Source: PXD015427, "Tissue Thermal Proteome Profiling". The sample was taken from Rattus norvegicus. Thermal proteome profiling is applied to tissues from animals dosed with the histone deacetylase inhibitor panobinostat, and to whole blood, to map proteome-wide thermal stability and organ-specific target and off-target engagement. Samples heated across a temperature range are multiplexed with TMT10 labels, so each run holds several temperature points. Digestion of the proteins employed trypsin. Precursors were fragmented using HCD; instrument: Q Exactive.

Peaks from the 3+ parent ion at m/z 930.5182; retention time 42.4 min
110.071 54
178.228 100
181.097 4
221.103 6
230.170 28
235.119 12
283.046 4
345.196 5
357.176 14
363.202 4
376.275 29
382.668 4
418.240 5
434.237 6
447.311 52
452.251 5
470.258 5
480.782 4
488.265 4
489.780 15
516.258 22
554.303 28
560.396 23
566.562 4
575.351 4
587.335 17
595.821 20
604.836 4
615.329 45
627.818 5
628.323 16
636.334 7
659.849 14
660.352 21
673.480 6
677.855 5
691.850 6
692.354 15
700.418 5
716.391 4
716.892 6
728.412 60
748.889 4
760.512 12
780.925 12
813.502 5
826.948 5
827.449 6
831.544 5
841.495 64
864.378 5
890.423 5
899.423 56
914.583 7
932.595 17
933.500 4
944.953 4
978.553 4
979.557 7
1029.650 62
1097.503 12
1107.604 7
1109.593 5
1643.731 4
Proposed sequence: (tmt)-DGNVLLHEM(ox)QIQHPTASLIAK(tmt)
P(correct): 70%
Also possible: (tmt)-DGNVLLHEM(ox)QIQHPTASIIAK(tmt) (25%)
The I/L forms fit the peaks equally well.
Observed mass: 2788.533 Da
Fragment matches (top candidate): 841.495 is b6, 1029.650 is y8, 728.412 is b5, 110.071 is imm. H, 447.311 is y2, 615.329 is b4, 376.275 is y1, 230.170 is intact tag, 554.303 is b8(2+), 560.396 is y3, 516.258 is b3, 587.335 is a4, 932.595 is y7, 489.780 is b7(2+), 357.176 is int(PTAS), 760.512 is y5, 235.119 is int(HP), 914.583 is y7-18, 1107.604 is b8, 691.850 is b10(2+), 673.480 is y4, 470.258 is int(PTASL), 831.544 is y6, 700.418 is a5, 627.818 is b9(2+), 813.502 is a6, 345.196 is b1, 978.553 is b7, 488.265 is a3